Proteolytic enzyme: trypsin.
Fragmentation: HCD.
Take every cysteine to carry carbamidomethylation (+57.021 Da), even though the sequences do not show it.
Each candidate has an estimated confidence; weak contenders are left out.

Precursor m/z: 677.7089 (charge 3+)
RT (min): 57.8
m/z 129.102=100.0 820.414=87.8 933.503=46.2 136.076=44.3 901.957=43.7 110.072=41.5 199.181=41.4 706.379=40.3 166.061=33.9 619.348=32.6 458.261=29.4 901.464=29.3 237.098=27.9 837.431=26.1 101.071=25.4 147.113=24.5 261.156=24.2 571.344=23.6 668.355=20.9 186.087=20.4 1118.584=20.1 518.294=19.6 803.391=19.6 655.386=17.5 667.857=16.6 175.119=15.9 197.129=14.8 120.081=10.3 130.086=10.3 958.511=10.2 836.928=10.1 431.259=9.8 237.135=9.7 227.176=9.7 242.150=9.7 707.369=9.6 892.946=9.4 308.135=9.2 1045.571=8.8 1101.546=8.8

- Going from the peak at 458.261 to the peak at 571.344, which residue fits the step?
  Gap 113.083: leucine or isoleucine (L/I), residue mass 113.084.

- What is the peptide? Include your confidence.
  ISKEILTQGQINSTSGLNK
Est. probability: 0.99
Alternatives: none

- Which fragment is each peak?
  129.102 = y1-18 | 820.414 = y8 | 933.503 = y9 | 706.379 = y7 | 619.348 = y6 | 458.261 = b4 | 101.071 = Imm-Q | 147.113 = y1 | 261.156 = y2 | 571.344 = b5 | 1118.584 = y11 | 518.294 = y5 | 803.391 = y8-17 | 130.086 = y1-17 | 431.259 = y4 | 1101.546 = y11-17

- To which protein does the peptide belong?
  Lysine-specific demethylase 9 (RSBN1, Q5VWQ0), residues 288 to 306.

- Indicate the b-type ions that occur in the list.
  b4 and b5.

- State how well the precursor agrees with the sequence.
  The deviation from the calculated m/z of 677.7075 is +2.0 ppm.